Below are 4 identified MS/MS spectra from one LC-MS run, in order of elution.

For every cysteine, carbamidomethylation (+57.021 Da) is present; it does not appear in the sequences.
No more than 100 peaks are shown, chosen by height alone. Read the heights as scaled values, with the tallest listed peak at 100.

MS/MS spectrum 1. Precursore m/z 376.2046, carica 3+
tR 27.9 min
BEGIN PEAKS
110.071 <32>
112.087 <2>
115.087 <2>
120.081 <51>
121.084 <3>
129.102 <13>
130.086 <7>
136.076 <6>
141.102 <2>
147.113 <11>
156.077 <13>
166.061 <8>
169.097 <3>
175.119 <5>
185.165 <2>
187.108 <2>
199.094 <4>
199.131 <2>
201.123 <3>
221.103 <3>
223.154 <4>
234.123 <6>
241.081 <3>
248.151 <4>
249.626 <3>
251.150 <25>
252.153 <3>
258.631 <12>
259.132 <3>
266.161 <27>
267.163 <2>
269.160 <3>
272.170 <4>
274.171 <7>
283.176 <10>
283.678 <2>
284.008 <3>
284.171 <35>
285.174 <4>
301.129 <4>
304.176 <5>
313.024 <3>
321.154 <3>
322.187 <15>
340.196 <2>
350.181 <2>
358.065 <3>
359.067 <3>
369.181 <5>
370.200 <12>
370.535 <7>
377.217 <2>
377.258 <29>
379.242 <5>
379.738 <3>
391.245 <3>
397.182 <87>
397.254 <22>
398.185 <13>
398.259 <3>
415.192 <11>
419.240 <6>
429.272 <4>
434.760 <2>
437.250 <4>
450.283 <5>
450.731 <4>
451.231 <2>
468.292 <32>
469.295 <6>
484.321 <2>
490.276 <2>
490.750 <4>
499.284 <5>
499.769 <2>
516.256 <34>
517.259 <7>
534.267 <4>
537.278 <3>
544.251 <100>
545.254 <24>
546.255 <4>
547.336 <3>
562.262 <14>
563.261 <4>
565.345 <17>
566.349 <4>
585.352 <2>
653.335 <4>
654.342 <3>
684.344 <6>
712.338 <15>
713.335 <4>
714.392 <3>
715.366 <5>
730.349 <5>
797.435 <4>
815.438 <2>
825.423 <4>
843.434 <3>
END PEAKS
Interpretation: EERFPAIHK (99%)
Bonds covered: 8 of 8
From protein: Endoplasmic reticulum lectin 1 (ERLEC1, Q96DZ1)
Observed mass: 1125.592 Da
Assignments: 544.251 = b4-18; 397.182 = b3-18; 120.081 = F immonium; 284.171 = y2; 468.292 = y4; 110.071 = H immonium; 266.161 = y2-18; 251.150 = internal-IH; 545.254 = b4-18 M+1; 397.254 = y3; 565.345 = y5; 712.338 = b6-18; 322.187 = internal-AIH; 562.262 = b4; 398.185 = b3-18 M+1; 129.102 = y1-18; 370.200 = parent-18^3; 147.113 = y1; 415.192 = b3; 283.176 = y5^2; 370.535 = parent-18^3 M+1; 130.086 = y1-17; 419.240 = internal-PAIH; 469.295 = y4 M+1; 379.242 = y3-18; 499.284 = y8^2; 730.349 = b6; 450.283 = y4-18; 304.176 = internal-RF; 534.267 = a4; 199.094 = b3-18^2; 713.335 = b6-18 M+1; 285.174 = y2 M+1; 223.154 = internal-IH-28; 825.423 = b7-18; 566.349 = y5 M+1; 490.750 = b8^2; 563.261 = b4 M+1; 546.255 = b4-18 M+2; 252.153 = internal-IH M+1; 169.097 = internal-PA; 121.084 = F immonium M+1; 241.081 = b2-18; 843.434 = b7; 398.259 = y3 M+1; 321.154 = b5-18^2; 267.163 = y2-18 M+1; 283.678 = y5^2 M+1; 199.131 = y3^2; 815.438 = a7; 490.276 = y8-18^2; 434.760 = y7^2; 112.087 = R-17 immonium; 141.102 = internal-PA-28

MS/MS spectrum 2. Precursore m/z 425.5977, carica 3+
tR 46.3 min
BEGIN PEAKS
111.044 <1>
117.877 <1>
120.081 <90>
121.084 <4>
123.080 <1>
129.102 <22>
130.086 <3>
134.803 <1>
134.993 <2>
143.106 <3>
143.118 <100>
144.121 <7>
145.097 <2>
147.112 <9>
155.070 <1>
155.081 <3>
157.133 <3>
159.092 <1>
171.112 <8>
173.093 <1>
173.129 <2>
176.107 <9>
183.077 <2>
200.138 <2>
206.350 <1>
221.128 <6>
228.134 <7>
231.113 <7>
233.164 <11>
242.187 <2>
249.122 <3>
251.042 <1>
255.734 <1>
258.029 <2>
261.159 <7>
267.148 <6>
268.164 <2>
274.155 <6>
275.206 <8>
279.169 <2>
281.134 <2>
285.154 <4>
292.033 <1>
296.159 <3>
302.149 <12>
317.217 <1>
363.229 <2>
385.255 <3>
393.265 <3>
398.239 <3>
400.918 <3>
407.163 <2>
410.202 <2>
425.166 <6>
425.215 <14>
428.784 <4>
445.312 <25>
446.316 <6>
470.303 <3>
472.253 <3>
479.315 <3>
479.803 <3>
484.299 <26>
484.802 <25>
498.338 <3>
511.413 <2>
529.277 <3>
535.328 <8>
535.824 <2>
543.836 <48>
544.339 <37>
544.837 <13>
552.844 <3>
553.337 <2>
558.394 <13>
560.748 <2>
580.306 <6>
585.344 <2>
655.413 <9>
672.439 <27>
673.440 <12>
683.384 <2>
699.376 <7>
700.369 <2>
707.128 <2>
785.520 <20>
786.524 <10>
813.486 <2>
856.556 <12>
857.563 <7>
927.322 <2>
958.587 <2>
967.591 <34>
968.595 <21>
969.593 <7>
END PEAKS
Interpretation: GLFTAINLGLKK (99%)
Bonds covered: 9 of 11
From protein: Sphingomyelin phosphodiesterase (SMPD1, P17405)
Observed mass: 1273.771 Da
Assignments: 143.118 = a2; 120.081 = F immonium; 543.836 = y10-18^2; 544.339 = y10-18^2 M+1; 672.439 = y6; 445.312 = y4; 129.102 = y1-18; 785.520 = y7; 558.394 = y5; 544.837 = y10-18^2 M+2; 856.556 = y8; 673.440 = y6 M+1; 233.164 = internal-LF-28; 786.524 = y7 M+1; 655.413 = y6-17; 147.112 = y1; 275.206 = y2; 171.112 = b2; 699.376 = b7-18; 857.563 = y8 M+1; 228.134 = internal-IN; 144.121 = a2 M+1; 261.159 = internal-LF; 231.113 = internal-FT-18; 446.316 = y4 M+1; 221.128 = internal-FT-28; 121.084 = F immonium M+1; 285.154 = internal-NLG; 428.784 = y8^2; 552.844 = y10^2; 479.315 = y9^2; 398.239 = internal-INLG; 130.086 = y1-17; 393.265 = y7^2; 472.253 = b5-18; 155.081 = internal-TA-18; 249.122 = internal-FT; 470.303 = y9-18^2; 145.097 = internal-TA-28; 585.344 = b6-18; 700.369 = b7-17; 200.138 = internal-IN-28; 242.187 = internal-LK; 173.093 = internal-TA

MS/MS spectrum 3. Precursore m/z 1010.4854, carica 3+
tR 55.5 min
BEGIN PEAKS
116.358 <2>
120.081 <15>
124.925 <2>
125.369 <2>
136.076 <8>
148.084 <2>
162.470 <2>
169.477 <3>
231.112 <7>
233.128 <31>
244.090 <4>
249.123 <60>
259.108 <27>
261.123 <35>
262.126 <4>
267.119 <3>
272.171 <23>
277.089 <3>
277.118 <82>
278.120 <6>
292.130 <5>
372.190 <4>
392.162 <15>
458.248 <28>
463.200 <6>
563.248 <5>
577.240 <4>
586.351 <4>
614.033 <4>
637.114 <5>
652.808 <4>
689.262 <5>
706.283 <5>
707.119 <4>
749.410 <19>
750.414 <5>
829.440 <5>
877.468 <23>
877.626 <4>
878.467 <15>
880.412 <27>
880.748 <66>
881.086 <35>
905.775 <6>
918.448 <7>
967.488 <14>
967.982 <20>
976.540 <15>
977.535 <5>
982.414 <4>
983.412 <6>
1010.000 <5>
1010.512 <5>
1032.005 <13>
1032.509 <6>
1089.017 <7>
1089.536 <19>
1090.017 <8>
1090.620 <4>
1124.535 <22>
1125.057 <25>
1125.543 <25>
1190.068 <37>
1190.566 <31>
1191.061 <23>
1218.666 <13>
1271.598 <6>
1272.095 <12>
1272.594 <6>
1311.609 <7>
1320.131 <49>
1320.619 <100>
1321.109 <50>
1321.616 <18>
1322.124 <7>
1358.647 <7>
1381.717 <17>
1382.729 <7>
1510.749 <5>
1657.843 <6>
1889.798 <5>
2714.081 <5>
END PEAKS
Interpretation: EFIPYMANEYNFQYELVQYKWPR selected as M+1 (90%)
Bonds covered: 16 of 22
From protein: UDP-glucose:glycoprotein glucosyltransferase 1 (UGGT1, Q9NYU2)
Observed mass: 3028.434 Da (M+1 peak)
Assignments: 277.118 = b2; 249.123 = a2; 1320.131 = y20^2; 1190.068 = y18^2; 261.123 = internal-PY; 1190.566 = y18^2 M+1; 233.128 = internal-PY-28; 458.248 = y3; 259.108 = b2-18; 272.171 = y2; 1191.061 = y18^2 M+2; 877.468 = y6; 1124.535 = y17^2; 967.982 = y14^2 M+1; 749.410 = y5; 1381.717 = y10; 976.540 = y7; 878.467 = y6 M+1; 120.081 = F immonium; 392.162 = internal-PYM; 967.488 = y14^2; 1032.005 = y15^2; 1218.666 = y9; 1272.095 = y19^2 M+1; 136.076 = Y immonium; 1311.609 = y20-17^2; 1382.729 = y10 M+1; 1089.017 = y16^2; 1272.594 = y19^2 M+2; 1032.509 = y15^2 M+1; 278.120 = b2 M+1; 463.200 = internal-PYMA; 1271.598 = y19^2; 292.130 = internal-QY; 750.414 = y5 M+1; 706.283 = internal-PYMANE; 977.535 = y7 M+1; 586.351 = y4; 372.190 = b3-18; 262.126 = internal-PY M+1

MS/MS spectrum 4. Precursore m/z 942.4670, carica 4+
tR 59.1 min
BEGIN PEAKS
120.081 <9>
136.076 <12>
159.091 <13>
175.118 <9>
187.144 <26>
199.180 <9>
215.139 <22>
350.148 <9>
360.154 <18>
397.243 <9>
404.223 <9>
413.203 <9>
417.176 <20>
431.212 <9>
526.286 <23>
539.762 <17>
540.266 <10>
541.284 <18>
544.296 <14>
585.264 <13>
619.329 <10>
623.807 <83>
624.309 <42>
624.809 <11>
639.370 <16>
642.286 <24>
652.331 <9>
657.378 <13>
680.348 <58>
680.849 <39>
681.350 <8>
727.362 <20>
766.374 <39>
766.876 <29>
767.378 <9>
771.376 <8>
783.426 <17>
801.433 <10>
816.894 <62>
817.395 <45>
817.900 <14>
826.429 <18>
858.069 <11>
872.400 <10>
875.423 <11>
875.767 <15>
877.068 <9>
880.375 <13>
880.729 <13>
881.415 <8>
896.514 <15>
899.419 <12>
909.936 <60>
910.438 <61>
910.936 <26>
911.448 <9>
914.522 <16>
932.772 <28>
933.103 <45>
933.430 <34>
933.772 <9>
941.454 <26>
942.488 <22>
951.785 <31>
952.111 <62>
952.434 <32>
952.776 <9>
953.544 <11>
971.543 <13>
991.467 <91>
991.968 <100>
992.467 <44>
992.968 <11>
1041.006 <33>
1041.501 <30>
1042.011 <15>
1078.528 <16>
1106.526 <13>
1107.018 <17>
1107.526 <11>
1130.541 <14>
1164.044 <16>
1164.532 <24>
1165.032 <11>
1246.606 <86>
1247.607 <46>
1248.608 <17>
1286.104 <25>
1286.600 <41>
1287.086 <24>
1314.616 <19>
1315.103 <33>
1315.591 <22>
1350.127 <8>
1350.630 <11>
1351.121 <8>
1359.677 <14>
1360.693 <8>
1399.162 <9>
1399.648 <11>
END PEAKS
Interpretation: TLESLLSGLGPAGPFDMVYWTGDIPAHDVWHQTR (99%)
Bonds covered: 25 of 33
From protein: Sphingomyelin phosphodiesterase (SMPD1, P17405)
Observed mass: 3765.839 Da
Assignments: 991.968 = y16^2 M+1; 991.467 = y16^2; 1246.606 = y10; 623.807 = y10^2; 816.894 = y14^2; 910.438 = y15^2 M+1; 909.936 = y15^2; 680.348 = y11^2; 1247.607 = y10 M+1; 817.395 = y14^2 M+1; 933.103 = y24^3 M+1; 992.467 = y16^2 M+2; 624.309 = y10^2 M+1; 1286.600 = y21^2 M+1; 766.374 = y13^2; 680.849 = y11^2 M+1; 933.430 = y24^3 M+2; 1041.006 = y17^2; 951.785 = y25^3; 1041.501 = y17^2 M+1; 766.876 = y13^2 M+1; 932.772 = y24^3; 187.144 = a2; 910.936 = y15^2 M+2; 1286.104 = y21^2; 526.286 = b5-18; 215.139 = b2; 417.176 = internal-GPFD; 727.362 = y5; 1314.616 = y22^2; 360.154 = internal-PFD; 541.284 = y4; 826.429 = y6; 539.762 = y8^2; 1248.608 = y10 M+2; 783.426 = b8-18; 1107.018 = y18^2 M+1; 914.522 = b9; 639.370 = b6-18; 1164.044 = y19^2; 1078.528 = y8; 1042.011 = y17^2 M+2; 896.514 = b9-18; 544.296 = b5; 1359.677 = y11; 817.900 = y14^2 M+2; 657.378 = b6; 159.091 = W immonium; 1106.526 = y18^2; 585.264 = internal-PAGPFD; 971.543 = b10; 136.076 = Y immonium; 624.809 = y10^2 M+2; 992.968 = y16^2 M+3; 1107.526 = y18^2 M+2; 1350.630 = y23^2 M+1; 801.433 = b8; 540.266 = y8^2 M+1; 404.223 = y3; 933.772 = y24^3 M+3; 120.081 = F immonium; 175.118 = y1; 350.148 = internal-YW; 431.212 = b4; 767.378 = y13^2 M+2; 413.203 = b4-18; 681.350 = y11^2 M+2; 1351.121 = y23^2 M+2; 1350.127 = y23^2

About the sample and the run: Source species: Homo sapiens. The digest was prepared with trypsin. The fragmentation method was HCD.